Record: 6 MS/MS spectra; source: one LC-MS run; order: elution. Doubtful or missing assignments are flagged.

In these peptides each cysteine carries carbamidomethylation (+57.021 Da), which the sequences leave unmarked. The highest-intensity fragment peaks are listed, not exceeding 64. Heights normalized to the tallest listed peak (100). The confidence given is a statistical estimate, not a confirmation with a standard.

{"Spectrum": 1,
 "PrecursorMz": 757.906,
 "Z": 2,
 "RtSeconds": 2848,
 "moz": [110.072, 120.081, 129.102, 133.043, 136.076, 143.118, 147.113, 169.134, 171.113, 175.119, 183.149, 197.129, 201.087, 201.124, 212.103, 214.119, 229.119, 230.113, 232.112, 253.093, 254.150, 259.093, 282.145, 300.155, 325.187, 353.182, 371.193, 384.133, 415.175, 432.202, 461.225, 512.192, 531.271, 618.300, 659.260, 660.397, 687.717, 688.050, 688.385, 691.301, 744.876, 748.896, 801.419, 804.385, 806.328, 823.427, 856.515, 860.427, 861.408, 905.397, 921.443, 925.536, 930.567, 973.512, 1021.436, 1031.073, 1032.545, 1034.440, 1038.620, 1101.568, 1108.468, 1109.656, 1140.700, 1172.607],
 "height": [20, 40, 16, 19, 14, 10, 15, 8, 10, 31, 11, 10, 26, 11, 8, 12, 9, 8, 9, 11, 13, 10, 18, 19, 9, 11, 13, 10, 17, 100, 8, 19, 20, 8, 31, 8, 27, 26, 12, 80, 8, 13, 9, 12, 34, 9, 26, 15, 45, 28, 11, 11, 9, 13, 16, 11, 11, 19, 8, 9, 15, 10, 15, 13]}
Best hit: no confident match
Several fragments fit a peptide of similar m/z: DHMQFFVEESCGICVPCR (3+, m/z 757.65): y1 175.119, b2 253.093, b3 384.133, y3 432.202, b4 512.192, y4 531.271, b5 659.260, y5 691.301, y6 804.385, b6 806.328, y7 861.408, b7 905.397, y8 1021.436, b8 1034.440, y9 1108.468

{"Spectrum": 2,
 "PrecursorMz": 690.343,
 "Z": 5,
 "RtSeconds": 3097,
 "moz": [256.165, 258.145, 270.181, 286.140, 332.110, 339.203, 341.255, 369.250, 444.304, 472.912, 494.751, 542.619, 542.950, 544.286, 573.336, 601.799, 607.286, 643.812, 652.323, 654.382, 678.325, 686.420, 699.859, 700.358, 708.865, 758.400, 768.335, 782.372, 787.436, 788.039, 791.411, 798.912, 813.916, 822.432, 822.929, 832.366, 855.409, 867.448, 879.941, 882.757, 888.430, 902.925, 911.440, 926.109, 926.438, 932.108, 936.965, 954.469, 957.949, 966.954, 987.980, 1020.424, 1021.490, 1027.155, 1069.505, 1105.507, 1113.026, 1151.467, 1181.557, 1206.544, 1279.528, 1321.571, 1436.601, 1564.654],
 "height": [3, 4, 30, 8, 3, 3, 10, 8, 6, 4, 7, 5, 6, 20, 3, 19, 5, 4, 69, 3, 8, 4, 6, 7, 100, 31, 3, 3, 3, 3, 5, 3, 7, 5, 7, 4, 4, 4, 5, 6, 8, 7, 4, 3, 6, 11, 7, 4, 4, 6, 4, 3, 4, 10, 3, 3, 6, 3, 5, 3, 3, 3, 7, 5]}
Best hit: no confident match

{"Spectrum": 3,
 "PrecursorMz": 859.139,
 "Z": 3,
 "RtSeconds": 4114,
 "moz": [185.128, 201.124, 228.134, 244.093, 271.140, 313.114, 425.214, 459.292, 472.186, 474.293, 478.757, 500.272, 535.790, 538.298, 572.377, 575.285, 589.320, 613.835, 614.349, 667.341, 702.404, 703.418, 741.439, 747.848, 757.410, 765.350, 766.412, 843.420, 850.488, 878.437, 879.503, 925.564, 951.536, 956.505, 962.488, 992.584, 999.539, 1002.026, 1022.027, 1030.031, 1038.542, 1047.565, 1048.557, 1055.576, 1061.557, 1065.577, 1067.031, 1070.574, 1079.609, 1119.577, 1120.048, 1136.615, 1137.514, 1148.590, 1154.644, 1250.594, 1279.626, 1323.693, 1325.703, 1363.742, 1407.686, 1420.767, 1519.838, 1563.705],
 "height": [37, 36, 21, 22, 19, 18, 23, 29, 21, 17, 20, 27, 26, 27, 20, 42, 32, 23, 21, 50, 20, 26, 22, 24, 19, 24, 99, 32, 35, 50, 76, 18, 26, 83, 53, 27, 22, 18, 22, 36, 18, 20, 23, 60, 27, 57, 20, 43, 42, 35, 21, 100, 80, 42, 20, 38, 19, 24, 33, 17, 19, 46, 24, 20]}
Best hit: no peptide assigned
Several fragments fit a peptide of similar m/z: SLADKVDNLVVGGGIANTFMLAAGLK (3+, m/z 858.80): b2 201.124, y5 459.292, y6 572.377, b6 614.349, y7 703.418, b8 843.420, y8 850.488, y9 951.536, b9 956.505, b10 1055.576, y10 1065.577, y11 1136.615, b11 1154.644, b14 1325.703, y14 1363.742, y15 1420.767, y16 1519.838

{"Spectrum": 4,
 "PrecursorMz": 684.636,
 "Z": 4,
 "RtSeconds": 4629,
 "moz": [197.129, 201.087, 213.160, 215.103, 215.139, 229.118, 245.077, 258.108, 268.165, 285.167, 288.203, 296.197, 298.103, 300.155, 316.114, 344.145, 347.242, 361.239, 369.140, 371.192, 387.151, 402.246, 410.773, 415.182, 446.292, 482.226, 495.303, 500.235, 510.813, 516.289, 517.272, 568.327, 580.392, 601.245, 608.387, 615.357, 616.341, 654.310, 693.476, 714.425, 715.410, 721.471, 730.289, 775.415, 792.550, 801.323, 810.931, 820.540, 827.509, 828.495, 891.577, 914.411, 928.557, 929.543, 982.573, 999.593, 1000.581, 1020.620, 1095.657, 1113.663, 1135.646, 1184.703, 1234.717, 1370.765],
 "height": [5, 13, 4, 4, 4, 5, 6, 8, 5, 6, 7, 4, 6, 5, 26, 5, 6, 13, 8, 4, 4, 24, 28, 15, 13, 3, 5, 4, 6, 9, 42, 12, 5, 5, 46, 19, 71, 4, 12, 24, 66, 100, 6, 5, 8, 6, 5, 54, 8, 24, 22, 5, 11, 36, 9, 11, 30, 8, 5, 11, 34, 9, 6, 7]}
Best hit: unknown

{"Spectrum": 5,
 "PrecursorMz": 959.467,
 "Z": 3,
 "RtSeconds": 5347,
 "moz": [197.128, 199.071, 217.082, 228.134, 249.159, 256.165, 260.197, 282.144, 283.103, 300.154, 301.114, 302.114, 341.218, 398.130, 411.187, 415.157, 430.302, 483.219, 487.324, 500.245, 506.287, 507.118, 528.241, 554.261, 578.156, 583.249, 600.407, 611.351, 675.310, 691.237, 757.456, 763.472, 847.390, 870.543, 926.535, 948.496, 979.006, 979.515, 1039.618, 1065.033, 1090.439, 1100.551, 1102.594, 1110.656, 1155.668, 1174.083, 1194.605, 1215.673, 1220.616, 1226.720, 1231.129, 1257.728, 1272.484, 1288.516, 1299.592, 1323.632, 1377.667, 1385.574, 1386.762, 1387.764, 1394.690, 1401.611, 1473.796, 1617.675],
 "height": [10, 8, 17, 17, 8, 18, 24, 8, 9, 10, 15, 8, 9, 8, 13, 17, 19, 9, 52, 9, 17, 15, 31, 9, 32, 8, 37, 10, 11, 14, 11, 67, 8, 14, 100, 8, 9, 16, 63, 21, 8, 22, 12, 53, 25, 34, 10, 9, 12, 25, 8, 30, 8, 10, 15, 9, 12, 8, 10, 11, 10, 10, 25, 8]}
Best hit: not identified

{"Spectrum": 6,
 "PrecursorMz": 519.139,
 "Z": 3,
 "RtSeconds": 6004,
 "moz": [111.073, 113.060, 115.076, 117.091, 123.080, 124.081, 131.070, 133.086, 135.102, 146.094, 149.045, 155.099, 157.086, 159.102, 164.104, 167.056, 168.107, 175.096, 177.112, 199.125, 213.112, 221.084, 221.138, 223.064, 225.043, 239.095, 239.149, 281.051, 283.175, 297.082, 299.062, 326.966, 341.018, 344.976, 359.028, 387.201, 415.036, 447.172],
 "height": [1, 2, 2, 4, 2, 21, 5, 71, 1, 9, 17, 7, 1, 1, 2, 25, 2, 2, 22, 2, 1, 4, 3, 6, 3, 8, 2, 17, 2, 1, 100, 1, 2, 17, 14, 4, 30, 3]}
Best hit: no confident match

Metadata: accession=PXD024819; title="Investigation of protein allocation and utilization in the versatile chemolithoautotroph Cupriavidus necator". The biological material was derived from Cupriavidus necator H16. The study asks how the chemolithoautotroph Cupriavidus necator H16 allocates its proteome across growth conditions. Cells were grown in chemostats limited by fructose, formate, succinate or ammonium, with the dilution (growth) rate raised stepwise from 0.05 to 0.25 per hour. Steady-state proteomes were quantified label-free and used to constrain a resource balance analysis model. Experimental condition: strain: H16 (DSM 428); genome: GCA_000009285.2; material: whole cells; setting: chemostat steady state; medium: minimal medium, ammonium limitation (fructose carbon source); dilution rate: 0.20 per hour. The proteins underwent trypsin digestion. These are HCD spectra acquired on Q Exactive HF.